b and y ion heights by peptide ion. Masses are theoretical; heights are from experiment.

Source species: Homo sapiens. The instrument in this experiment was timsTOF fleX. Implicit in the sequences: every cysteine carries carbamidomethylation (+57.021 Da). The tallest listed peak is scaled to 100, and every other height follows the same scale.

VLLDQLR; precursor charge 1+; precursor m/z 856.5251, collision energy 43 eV
• 416.262 93 y3+
• 441.271 100 b4+
• 531.289 76 y4+
• 569.329 57 b5+
• 644.373 14 y5+
• 757.457 82 y6+

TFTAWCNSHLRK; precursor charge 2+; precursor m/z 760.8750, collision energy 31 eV
• 421.208 100 b4+
• 607.287 70 b5+
• 640.389 41 y5+
• 754.432 57 y6+
• 914.463 41 y7+
• 1100.542 60 y8+
• 1272.627 48 y10+

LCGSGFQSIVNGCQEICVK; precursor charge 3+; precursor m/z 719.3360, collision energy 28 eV
• 274.122 35 b2+
• 406.212 45 y3+
• 418.175 98 b4+
• 468.717 100 y7++
• 475.197 28 b5+
• 497.228 38 y8++
• 519.296 26 y4+
• 554.250 88 y9++
• 603.784 37 y10++
• 622.265 54 b6+
• 648.339 7 y5+
• 750.324 40 b7+
• 776.397 50 y6+
• 837.356 84 b8+
• 936.428 22 y7+
• 950.440 44 b9+
• 993.449 91 y8+
• 1049.508 38 b10+
• 1107.492 59 y9+
• 1163.551 38 b11+
• 1206.561 57 y10+

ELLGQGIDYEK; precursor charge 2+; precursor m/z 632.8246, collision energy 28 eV
• 243.134 37 b2+
• 356.218 68 b3+
• 439.219 34 y3+
• 541.298 52 b5+
• 554.246 42 y4+
• 667.330 34 y5+
• 711.404 45 b7+
• 724.351 61 y6+
• 852.410 37 y7+
• 909.431 66 y8+
• 1022.515 100 y9+

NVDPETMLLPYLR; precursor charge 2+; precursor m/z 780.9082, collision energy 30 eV
• 214.119 44 b2+
• 329.146 72 b3+
• 451.266 46 y3+
• 548.319 100 y4+
• 555.241 63 b5+
• 656.289 44 b6+
• 661.403 57 y5+
• 774.487 33 y6+
• 787.329 46 b7+
• 900.413 40 b8+
• 905.528 46 y7+
• 1006.575 33 y8+
• 1013.497 14 b9+
• 1232.671 43 y10+
• 1347.698 28 y11+

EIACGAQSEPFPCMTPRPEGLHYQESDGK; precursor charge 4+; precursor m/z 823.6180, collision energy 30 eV
• 406.193 29 y4+
• 474.202 61 b4+
• 482.212 51 y8++
• 602.260 57 b6+
• 663.294 42 y6+
• 730.319 38 b7+
• 817.351 24 b8+
• 826.358 39 y7+
• 946.393 37 b9+
• 963.417 60 y8+
• 1015.450 19 b18++
• 1043.446 51 b10+
• 1051.475 100 y18++
• 1173.536 68 y20++
• 1190.515 19 b11+
• 1238.057 40 y21++
• 1281.573 16 y22++
• 1359.618 7 y12+

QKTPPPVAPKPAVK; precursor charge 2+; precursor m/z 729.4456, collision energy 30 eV
• 358.208 100 b3+
• 455.261 53 b4+
• 639.419 95 y6+
• 906.577 33 y9+
• 1003.630 78 y10+
• 1100.683 44 y11+

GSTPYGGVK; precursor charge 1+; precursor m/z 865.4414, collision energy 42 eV
• 523.287 49 y5+
• 620.267 100 b7+
• 620.340 85 y6+
• 719.336 61 b8+
• 721.388 60 y7+

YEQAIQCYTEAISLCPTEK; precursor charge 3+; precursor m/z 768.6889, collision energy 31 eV
• 374.189 66 y6++
• 417.705 78 y7++
• 421.172 30 b3+
• 474.247 91 y8++
• 474.256 73 y4+
• 492.209 22 b4+
• 509.766 83 y9++
• 605.293 91 b5+
• 634.286 78 y5+
• 733.352 40 b6+
• 747.371 59 y6+
• 834.403 57 y7+
• 850.387 75 y14++
• 893.382 100 b7+
• 906.929 43 y15++
• 947.487 35 y8+
• 1018.524 37 y9+
• 1056.446 30 b8+
• 1147.566 11 y10+
• 1157.493 56 b9+
• 1286.536 47 b10+
• 1357.573 66 b11+

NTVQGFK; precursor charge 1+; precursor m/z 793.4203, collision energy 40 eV
• 351.203 100 y3+
• 479.261 79 y4+
• 500.246 70 b5+
• 578.330 79 y5+
• 679.377 78 y6+

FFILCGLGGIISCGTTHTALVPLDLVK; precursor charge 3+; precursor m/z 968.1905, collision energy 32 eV
• 246.181 51 y2+
• 295.144 15 b2+
• 408.228 61 b3+
• 474.292 31 y4+
• 521.312 49 b4+
• 653.890 66 y12++
• 681.343 23 b5+
• 684.429 57 y6+
• 738.364 19 b6+
• 783.497 36 y7+
• 851.448 35 b7+
• 965.491 6 b9+
• 968.476 77 b18++
• 969.540 100 y18++
• 998.051 36 y19++
• 1003.995 15 b19++
• 1026.562 44 y20++
• 1060.537 58 b20++
• 1078.575 13 b10+
• 1110.071 35 b21++
• 1111.614 45 y22++
• 1191.630 19 y23++
• 1191.659 13 b11+
• 1248.172 35 y24++